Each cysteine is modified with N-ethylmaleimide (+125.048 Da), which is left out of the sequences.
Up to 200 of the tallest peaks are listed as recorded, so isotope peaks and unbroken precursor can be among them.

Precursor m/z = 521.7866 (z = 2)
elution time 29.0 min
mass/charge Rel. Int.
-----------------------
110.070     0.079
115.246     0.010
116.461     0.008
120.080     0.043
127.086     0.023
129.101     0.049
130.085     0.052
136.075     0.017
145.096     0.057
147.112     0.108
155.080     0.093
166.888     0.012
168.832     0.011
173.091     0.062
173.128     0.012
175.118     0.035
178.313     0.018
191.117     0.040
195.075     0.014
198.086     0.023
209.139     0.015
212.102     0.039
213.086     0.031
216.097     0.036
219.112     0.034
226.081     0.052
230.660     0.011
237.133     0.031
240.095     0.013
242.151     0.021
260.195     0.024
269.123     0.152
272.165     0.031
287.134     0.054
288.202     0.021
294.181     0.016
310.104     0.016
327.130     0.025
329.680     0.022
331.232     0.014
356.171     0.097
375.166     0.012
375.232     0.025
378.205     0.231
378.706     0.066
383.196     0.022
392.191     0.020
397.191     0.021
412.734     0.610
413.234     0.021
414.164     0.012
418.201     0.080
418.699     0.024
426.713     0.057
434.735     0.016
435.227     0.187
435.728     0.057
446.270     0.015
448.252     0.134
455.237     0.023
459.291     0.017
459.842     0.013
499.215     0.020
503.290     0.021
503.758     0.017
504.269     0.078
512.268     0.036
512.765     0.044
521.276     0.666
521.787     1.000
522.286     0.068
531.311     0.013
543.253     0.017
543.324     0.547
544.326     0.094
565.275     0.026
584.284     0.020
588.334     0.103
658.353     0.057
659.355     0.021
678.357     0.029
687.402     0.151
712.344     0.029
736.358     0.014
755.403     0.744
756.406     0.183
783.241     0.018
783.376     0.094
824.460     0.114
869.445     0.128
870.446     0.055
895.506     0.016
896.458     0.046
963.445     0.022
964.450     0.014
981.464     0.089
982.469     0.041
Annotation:
- 147.11: y1
- 260.20: y2
- 331.23: y3
- 459.29: y4
- 588.33: y5
- 687.40: y6
- 824.46: y7
- 412.73: y7²⁺
- 448.25: y8²⁺
- 219.11: b2
- 356.17: b3
- 455.24: b4
- 584.28: b5
- 712.34: b6
- 783.38: b7
- 392.19: b7²⁺
- 896.46: b8
- 129.10: y1-H2O
- 130.09: y1-NH3
- 191.12: a2
- 521.79: p²⁺
- 110.07: imm H
- 120.08: imm F
- 413.23: y7²⁺ M+1
- 522.29: p²⁺ M+1
Proposed peptide: FAHVEQAIK
ID confidence: firm
Runners-up: none found
PTMs: none; Formula: C48H75N13O13; Calculated mass: 1041.5607 Da; Intensity explained: 38%
Likely also present: ATNPDPASLR, charge 2, m/z 521.27; its peaks: b2 173.09, y1 175.12, b3 287.13, y2 288.20, y3 375.23, y4 446.27, b5 499.22, y5 543.32, y6 658.35, y7 755.40, y8 869.45

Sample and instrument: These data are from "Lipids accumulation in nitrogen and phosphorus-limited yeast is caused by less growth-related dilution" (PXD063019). Organisms in this study: Yarrowia lipolytica and Rhodotorula toruloides. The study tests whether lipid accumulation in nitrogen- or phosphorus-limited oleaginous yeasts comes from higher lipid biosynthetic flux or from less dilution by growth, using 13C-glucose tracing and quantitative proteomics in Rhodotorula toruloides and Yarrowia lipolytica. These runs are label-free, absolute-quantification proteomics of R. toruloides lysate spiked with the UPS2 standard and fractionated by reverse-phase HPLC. The sample: strain: IFO0880; material: cells; method: label-free data-dependent acquisition, Orbitrap Fusion Lumos. Peptides were generated by digestion with trypsin. Fragmentation was done with HCD.